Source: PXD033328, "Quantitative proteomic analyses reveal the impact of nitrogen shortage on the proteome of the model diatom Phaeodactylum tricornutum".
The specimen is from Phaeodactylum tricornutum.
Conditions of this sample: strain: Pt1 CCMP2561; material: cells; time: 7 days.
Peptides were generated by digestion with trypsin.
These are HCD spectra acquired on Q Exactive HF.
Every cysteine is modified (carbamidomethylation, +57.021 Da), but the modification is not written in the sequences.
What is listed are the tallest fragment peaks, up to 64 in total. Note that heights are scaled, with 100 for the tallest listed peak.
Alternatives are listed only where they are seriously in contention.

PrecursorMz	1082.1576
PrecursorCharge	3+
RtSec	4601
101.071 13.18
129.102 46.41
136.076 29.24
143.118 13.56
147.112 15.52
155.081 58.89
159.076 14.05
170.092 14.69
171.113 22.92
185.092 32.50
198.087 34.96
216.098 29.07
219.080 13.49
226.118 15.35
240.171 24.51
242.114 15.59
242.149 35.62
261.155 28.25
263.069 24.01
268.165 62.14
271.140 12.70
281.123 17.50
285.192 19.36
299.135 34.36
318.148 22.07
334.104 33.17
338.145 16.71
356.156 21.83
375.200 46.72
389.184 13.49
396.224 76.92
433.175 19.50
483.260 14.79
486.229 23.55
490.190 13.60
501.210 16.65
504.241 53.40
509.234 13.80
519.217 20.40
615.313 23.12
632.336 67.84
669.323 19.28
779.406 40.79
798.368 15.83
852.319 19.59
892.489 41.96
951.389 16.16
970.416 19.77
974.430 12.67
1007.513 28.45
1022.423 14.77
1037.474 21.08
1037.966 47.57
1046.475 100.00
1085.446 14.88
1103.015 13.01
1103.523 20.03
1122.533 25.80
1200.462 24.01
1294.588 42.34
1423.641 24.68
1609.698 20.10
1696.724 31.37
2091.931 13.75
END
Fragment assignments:
- 101.071: imm(Q)
- 129.102: y1-H2O
- 136.076: imm(Y)
- 143.118: int(AV-CO)
- 147.112: y1
- 155.081: int(PG)
- 159.076: int(GT)
- 171.113: int(AV)
- 198.087: b3-H2O
- 216.098: b3
- 219.080: int(M[+15.9949]A)
- 242.149: int(LQ)
- 261.155: y2
- 263.069: int(DM[+15.9949])
- 268.165: int(LPG)
- 299.135: b4-H2O
- 318.148: int(M[+15.9949]AV)
- 334.104: int(DM[+15.9949]A)
- 356.156: b5-H2O
- 375.200: y3
- 389.184: int(M[+15.9949]AVA)
- 396.224: int(PGLQ)
- 433.175: int(DM[+15.9949]AV)
- 486.229: y4-H2O
- 504.241: y4
- 519.217: b6-H2O
- 615.313: y5-NH3
- 632.336: y5
- 779.406: y6
- 852.319: b9-H2O
- 892.489: y7
- 951.389: b10-H2O
- 1007.513: y8
- 1022.423: b11-H2O
- 1037.474: y19-H2O++
- 1037.966: y19-NH3++
- 1046.475: y19++
- 1103.015: y20++
- 1103.523: y20++ isotope
- 1122.533: y9
- 1294.588: y11
- 1423.641: y12
- 1609.698: y14
- 1696.724: y15
- 2091.931: y19
Hits:
1) GGTTGYDM[+15.9949]AVALPGLQSGEEGDDDLFKENNK (0.99)
Molecular formula: C136H210N36O54S
Calculated monoisotopic mass: 3243.4514 Da
Precursor mass error: -0.1 ppm
Explained intensity: 81%
Bonds covered: 16 of 30
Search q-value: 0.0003
Neutral mass: 3243.451 Da
Order not shown by the fragments: G1-T3, T4-A11, P13-Q16, G18-E19, G21-D22